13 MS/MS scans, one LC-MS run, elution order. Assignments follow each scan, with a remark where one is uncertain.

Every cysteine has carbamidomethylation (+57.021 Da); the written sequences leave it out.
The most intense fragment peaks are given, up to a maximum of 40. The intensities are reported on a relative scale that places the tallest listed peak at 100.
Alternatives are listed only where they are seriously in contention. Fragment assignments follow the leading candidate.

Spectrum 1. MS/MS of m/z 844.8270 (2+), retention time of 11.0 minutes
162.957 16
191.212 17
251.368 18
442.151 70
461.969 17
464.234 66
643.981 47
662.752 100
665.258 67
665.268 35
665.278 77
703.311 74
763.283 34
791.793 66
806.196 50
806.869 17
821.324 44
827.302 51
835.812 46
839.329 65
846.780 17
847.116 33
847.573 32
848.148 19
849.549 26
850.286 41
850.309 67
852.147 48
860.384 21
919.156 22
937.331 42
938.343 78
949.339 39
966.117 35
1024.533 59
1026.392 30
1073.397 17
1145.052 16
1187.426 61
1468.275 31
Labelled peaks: {"y11++": 662.75, "y7": 850.31, "b8": 839.33, "y10": 1187.43, "parent-H2O++": 835.81, "b8-H2O": 821.32, "y8": 937.33, "b6": 665.27, "y6": 763.28}
Putative IDs:
  YGGSHYSSSGY[Phospho]SNSR (confidence 90%)

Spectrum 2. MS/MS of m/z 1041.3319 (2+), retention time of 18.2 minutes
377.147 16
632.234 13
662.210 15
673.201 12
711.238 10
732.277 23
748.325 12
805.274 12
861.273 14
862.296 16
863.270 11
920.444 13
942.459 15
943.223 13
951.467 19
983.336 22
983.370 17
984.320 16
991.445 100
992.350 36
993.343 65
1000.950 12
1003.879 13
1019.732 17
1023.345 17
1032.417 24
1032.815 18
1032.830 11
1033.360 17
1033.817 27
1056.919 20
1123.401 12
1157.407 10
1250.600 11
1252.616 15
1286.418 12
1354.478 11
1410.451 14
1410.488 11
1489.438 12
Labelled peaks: {"parent-H3PO4++": 992.35, "parent-NH3++": 1032.82, "b8-H2O": 862.30, "b3": 377.15, "y4": 662.21, "b6-H2O": 632.23, "y11": 1489.44, "b8-NH3": 863.27}
Putative IDs:
  FNDSEGDDTEET[Phospho]EDY[Phospho]R (confidence 40%)
  FNDSEGDDT[Phospho]EETEDY[Phospho]R (confidence 15%)
  another sequence or form (confidence 45%)

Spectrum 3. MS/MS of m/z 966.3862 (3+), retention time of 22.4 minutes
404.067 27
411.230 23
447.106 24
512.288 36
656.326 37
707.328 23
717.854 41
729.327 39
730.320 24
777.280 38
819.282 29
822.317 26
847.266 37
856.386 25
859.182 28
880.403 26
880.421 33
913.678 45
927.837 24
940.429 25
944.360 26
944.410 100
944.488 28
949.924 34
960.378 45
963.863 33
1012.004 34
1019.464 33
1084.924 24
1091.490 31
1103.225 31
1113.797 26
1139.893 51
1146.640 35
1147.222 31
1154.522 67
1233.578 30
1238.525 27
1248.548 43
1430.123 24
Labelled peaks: {"y9": 944.41, "y21++": 1154.52, "parent-H2O+++": 960.38, "y6": 729.33, "b2": 404.07, "y23-H2O++": 1238.53, "y16++": 856.39, "b15++": 927.84, "b19++": 1084.92, "a3": 447.11, "y3": 411.23}
Putative IDs:
  Y[Phospho]CADQQPENHEVDTSVSGAGCTTYK (confidence 90%)

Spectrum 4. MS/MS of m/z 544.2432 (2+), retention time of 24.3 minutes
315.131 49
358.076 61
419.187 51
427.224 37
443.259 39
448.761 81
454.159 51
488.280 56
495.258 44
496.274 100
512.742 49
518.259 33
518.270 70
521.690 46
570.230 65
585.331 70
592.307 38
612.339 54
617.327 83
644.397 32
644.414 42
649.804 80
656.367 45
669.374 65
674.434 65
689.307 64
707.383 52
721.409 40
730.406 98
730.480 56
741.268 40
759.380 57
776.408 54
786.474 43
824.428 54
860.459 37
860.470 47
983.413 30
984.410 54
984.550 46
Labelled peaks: {"y6": 730.41, "y5": 617.33, "b4": 570.23, "b2": 358.08, "y3": 419.19, "parent-H3PO4++": 495.26, "y4": 518.26}
Putative IDs:
  NY[Phospho]IVVDER (confidence 98%)

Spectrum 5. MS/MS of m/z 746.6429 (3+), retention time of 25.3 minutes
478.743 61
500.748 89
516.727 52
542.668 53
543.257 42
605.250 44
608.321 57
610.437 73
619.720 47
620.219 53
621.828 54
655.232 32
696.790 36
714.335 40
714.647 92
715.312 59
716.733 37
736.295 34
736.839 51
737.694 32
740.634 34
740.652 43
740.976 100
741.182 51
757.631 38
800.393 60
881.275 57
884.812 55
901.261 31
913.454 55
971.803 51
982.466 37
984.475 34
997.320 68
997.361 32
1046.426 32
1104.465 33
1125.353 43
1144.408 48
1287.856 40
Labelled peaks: {"parent-NH3+++": 740.98, "b10++": 500.75, "b8": 800.39, "y6": 881.28, "b9": 913.45, "y9++ iso1": 620.22, "y9++": 619.72, "y8": 1125.35, "b14-NH3++": 714.34, "b10-H2O": 982.47, "parent-H2O+++": 740.63, "b18++": 1046.43}
Putative IDs:
  KPAESETGLSLEDSDCY[Phospho]EK (confidence 90%)

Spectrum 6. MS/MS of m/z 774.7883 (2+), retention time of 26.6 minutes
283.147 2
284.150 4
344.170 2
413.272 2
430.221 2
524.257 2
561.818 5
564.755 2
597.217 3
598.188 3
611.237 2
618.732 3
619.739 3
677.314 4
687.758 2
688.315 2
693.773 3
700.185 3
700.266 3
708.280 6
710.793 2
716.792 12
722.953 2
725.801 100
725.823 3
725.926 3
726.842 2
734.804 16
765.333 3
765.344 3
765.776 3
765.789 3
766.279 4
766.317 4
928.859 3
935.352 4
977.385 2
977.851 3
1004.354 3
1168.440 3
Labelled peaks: {"parent-H3PO4++": 725.80, "parent-NH3++": 766.28, "y8": 1168.44, "y7-NH3": 1004.35, "parent-H2O++": 765.78, "b5-H3PO4": 597.22, "b4-H3PO4": 430.22, "y3": 524.26, "y2-NH3": 344.17, "b3-H3PO4": 283.15}
Putative IDs:
  RGS[Phospho]FS[Phospho]SENYWR (confidence 35%)
  RGS[Phospho]FSSENY[Phospho]WR (confidence 35%)
  RGS[Phospho]FSS[Phospho]ENYWR (confidence 20%)

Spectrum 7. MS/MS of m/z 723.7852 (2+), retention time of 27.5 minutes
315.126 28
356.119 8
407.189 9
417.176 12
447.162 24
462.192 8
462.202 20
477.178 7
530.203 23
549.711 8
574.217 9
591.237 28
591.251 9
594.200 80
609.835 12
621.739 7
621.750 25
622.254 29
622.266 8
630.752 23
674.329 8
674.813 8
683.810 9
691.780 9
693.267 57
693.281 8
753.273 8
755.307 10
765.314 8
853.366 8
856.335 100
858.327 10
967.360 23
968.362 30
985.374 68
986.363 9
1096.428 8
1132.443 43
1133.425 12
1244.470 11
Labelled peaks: {"y6": 856.34, "y4": 594.20, "y7": 985.37, "y5": 693.27, "y8": 1132.44, "y7-NH3": 968.36, "y9-H2O++ iso1": 622.25, "b5": 591.24, "b3": 315.13, "y9-H2O++": 621.75, "y3": 447.16, "y7-H2O": 967.36, "y9++": 630.75, "y4-CH4SO": 530.20, "b4": 462.20, "b5-NH3": 574.22, "b7": 853.37}
Putative IDs:
  ADQFEYVM[Oxidation]Y[Phospho]GK (confidence 99%)

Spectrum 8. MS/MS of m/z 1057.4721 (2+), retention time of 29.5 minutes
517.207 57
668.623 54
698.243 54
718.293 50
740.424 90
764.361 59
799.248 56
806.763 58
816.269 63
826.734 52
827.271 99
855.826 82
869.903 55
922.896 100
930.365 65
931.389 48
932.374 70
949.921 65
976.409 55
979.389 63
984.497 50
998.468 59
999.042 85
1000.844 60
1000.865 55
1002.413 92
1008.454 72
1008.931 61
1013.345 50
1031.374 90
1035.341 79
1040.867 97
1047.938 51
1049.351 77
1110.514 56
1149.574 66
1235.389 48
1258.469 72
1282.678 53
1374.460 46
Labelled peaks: {"y17++": 922.90, "b8": 740.42, "y8": 930.37, "y6": 718.29, "b10": 984.50}
Putative IDs:
  VAVQAISADEEAPDY[Phospho]GSGVR (confidence 70%)
  VAVQAISADEEAPDYGS[Phospho]GVR (confidence 20%)

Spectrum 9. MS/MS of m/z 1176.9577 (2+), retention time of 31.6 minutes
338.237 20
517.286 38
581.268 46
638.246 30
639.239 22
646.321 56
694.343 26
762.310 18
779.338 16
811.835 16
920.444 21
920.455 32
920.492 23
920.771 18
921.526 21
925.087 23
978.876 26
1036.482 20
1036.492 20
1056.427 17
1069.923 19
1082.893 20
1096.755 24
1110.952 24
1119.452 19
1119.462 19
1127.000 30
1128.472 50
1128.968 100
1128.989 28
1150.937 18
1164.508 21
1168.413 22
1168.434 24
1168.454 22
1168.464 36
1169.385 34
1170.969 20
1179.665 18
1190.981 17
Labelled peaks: {"y4": 581.27, "y5": 694.34, "parent-NH3++": 1168.45, "y9": 1164.51, "y7": 920.44}
Putative IDs:
  ENSGDYIS[Phospho]ENEDPELQDYR (confidence 55%)
  another sequence or form (confidence 45%)

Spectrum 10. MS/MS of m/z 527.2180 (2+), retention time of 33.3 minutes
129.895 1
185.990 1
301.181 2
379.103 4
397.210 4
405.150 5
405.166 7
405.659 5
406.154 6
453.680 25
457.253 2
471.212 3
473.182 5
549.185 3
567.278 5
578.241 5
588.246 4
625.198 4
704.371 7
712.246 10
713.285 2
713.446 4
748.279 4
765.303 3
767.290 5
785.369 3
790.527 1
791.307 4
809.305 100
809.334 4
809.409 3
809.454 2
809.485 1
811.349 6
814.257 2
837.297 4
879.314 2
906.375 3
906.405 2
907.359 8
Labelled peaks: {"y5": 809.31, "y6++": 453.68, "y4": 712.25, "y5++": 405.15, "b5": 748.28, "y3": 549.19, "y6": 906.38, "b6": 879.31}
Putative IDs:
  FPPYY[Phospho]MR (confidence 98%)

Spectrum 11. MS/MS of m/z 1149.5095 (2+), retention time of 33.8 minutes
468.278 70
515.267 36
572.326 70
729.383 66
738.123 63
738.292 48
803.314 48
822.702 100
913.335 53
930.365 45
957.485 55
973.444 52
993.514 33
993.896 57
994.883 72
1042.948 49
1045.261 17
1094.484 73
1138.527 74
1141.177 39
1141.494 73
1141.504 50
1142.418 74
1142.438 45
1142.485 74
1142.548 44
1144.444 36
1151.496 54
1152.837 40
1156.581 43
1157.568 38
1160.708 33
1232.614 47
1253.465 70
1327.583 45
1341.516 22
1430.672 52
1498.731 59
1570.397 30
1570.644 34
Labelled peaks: {"y10-NH3": 1253.47, "b7": 729.38, "b9": 957.49, "y7-NH3": 913.34, "y9": 1142.44, "y7": 930.37, "b11": 1156.58, "y11": 1341.52}
Putative IDs:
  TLAQAMLNNAQPDQY[Phospho]EAPDK (confidence 60%)
  another sequence or form (confidence 40%)

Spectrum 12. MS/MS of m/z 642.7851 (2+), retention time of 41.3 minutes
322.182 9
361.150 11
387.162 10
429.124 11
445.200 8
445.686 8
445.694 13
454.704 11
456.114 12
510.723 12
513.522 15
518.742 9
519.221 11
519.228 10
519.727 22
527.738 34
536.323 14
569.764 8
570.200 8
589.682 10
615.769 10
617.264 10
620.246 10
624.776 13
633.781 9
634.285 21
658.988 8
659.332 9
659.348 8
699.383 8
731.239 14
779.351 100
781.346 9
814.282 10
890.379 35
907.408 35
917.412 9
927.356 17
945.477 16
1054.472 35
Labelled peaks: {"y5": 779.35, "y7": 1054.47, "y6-NH3": 890.38, "y6": 907.41, "y7++": 527.74, "parent-NH3++": 634.29, "b5-H2O": 731.24, "y4": 536.32, "y6-NH3++": 445.69, "y7-NH3++": 519.23, "parent-H2O++": 633.78, "y2": 322.18, "y7-H2O++": 518.74, "y6-H2O++": 445.20}
Putative IDs:
  ETFQY[Phospho]TLFR (confidence 99%)

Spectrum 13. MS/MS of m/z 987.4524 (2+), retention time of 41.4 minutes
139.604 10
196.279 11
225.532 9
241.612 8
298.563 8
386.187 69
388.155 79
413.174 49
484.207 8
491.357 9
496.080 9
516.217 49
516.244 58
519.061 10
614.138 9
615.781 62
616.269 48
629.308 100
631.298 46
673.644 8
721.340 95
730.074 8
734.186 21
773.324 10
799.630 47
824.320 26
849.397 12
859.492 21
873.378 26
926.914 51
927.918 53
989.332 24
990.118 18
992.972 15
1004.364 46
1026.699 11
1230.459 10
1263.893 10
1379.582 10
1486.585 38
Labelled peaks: {"b5": 629.31, "y11-NH3++": 721.34, "y9++": 615.78, "b4": 516.22, "b11": 1486.59, "b7": 873.38, "y13-NH3++": 849.40}
Putative IDs:
  MQQQLDEY[Phospho]QELLDIK (confidence 90%)

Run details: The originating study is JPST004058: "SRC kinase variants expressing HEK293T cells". Sample from Homo sapiens. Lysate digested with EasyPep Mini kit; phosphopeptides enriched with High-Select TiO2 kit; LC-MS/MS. Sample conditions: strain: HEK293T; material: cell lysate; extract: TiO2 phosphopeptide enrichment. Cleavage enzyme: trypsin.